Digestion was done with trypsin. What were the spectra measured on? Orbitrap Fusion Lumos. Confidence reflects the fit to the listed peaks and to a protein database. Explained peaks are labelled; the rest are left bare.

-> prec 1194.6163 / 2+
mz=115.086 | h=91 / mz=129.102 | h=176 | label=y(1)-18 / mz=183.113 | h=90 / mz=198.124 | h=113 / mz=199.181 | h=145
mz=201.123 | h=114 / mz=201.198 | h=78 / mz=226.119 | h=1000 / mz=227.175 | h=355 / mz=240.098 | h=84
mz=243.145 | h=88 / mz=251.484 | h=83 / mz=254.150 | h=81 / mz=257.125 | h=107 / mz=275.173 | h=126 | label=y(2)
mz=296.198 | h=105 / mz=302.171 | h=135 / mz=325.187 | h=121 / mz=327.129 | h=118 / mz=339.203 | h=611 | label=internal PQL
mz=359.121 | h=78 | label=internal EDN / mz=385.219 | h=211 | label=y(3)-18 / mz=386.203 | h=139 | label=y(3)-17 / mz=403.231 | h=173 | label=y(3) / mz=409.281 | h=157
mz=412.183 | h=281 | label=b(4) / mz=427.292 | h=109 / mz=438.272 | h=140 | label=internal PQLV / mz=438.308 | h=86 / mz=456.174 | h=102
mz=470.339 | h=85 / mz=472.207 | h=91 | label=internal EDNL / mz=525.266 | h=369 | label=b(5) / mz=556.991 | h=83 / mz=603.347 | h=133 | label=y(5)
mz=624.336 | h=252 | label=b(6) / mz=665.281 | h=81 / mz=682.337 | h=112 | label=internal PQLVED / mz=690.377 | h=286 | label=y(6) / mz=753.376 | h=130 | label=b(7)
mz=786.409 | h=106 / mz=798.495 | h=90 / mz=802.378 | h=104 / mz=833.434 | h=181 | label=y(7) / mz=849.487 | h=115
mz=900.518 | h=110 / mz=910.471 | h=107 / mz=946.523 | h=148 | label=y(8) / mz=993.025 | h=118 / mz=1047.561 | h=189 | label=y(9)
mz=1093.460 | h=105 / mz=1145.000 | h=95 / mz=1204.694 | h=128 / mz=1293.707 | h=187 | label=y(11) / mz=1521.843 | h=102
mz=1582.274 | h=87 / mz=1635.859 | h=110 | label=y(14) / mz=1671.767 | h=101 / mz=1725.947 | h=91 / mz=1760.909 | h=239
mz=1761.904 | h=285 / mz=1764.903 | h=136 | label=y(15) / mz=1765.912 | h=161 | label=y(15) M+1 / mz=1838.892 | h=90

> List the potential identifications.
ADPQLVEDNLVFTLE[+14.0157]STVQQK
ID confidence: fairly high

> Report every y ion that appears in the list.
y2, y3, y5, y6, y7, y8, y9, y11, y14 and y15.